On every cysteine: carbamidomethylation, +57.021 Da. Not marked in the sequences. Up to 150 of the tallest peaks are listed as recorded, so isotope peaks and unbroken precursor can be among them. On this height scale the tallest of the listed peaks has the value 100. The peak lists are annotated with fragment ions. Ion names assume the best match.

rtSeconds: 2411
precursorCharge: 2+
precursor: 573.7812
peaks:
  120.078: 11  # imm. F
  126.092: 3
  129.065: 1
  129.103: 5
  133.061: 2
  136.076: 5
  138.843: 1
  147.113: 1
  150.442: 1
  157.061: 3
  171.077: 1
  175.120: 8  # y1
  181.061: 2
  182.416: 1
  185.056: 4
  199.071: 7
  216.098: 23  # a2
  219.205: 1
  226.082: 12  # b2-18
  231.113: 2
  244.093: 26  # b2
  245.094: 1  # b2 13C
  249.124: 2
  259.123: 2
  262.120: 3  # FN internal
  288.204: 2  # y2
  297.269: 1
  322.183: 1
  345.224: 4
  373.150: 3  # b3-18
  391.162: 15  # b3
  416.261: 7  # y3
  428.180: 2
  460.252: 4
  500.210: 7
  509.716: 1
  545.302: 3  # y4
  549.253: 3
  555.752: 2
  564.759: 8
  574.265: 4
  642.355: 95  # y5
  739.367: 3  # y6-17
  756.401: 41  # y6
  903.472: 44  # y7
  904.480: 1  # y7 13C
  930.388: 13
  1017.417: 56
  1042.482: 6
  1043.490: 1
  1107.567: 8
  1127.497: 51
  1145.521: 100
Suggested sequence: NEFNPEQLR
Estimated probability: 0.99
Cleavages seen: 7 of 8 | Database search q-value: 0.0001 | Order taken from the database: N1-E2

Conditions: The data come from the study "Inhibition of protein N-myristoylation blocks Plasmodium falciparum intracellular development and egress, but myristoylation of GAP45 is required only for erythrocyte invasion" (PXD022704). Sample source (organism): Plasmodium falciparum 3D7. Sample conditions: strain: 3D7; material: schizont-stage parasites (saponin-lysed infected erythrocytes); treatment: vehicle (DMSO); time: 11 hours labelling, 34 to 45 hours post-invasion; medium: RPMI 1640 with Albumax II; extract: YnMyr-labelled proteins, neutravidin enriched. Protease for the digest: trypsin. The instrument in this experiment was Q Exactive.